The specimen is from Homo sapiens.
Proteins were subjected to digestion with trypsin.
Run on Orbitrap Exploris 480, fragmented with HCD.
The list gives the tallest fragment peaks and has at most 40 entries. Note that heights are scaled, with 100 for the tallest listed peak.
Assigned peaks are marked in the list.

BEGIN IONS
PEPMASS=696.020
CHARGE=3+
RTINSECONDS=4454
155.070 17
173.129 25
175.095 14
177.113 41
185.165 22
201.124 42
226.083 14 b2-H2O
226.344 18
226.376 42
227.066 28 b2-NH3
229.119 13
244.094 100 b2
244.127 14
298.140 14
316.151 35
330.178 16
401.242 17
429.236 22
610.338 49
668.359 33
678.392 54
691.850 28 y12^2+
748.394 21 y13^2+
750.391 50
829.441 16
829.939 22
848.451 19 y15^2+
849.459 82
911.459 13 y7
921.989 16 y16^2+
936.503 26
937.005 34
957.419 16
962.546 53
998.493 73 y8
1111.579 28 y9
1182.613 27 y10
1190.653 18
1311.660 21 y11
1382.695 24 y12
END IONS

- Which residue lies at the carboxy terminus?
  Lysine (K).

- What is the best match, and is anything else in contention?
    DQFSLLAEAISQEHQELK	confident, 99%

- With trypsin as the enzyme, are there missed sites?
  Count: 0.

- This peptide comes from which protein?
  Centrosomal protein of 95 kDa (CEP95, Q96GE4), residues 738 to 755.